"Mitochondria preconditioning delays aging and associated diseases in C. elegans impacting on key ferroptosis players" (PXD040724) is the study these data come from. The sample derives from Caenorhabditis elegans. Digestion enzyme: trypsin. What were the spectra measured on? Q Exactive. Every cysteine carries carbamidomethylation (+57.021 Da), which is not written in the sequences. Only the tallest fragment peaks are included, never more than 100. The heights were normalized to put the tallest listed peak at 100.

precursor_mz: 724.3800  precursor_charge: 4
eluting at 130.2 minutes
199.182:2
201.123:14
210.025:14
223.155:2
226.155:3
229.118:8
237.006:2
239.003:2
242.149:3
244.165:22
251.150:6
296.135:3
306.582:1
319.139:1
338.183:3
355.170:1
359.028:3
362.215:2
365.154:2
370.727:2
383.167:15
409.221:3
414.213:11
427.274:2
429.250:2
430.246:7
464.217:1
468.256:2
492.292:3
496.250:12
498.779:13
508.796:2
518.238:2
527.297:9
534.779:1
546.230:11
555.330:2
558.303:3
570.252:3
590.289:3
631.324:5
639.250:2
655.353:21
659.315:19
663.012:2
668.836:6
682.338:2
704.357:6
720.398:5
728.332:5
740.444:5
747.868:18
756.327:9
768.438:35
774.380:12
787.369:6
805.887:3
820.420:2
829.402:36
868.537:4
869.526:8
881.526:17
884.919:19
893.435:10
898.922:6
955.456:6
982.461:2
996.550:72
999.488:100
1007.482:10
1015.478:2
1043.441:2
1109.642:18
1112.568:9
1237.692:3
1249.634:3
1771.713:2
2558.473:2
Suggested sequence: YIHLQLIDIQYSASHIPQSEQWPK
Chance of being right: 0.99
Modified residues: none
Calculated mass: 2893.4763 Da
Intensity explained: 78%
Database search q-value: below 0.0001
Stretches of unproven order: Y1-H3, P17-Q18, S19-E20, P23-K24
Explained peaks: 244.165 [y(2)], 430.246 [y(3)], 558.303 [y(4)], 774.380 [y(6)], 999.488 [y(8)], 1112.568 [y(9)], 1249.634 [y(10)], 668.836 [y(11) 2+], 704.357 [y(12) 2+], 747.868 [y(13) 2+], 829.402 [y(14) 2+], 893.435 [y(15) 2+], 1007.482 [y(17) 2+], 414.213 [b(3)], 527.297 [b(4)], 655.353 [b(5)], 768.438 [b(6)], 881.526 [b(7)], 996.550 [b(8)], 498.779 [b(8) 2+], 1109.642 [b(9)], 1237.692 [b(10)], 226.155 [y(2)-H2O], 982.461 [y(8)-NH3], 884.919 [y(15)-NH3 2+], 740.444 [a(6)], 201.123 [int ID-CO], 223.155 [int IH-CO], 229.118 [int ID], 242.149 [int LQ], 251.150 [int IH], 296.135 [int ASH], 338.183 [int SHI], 383.167 [int SASH], 409.221 [int ASHI], 492.292 [int IHLQ], 570.252 [int PQSEQ], 756.327 [int PQSEQW]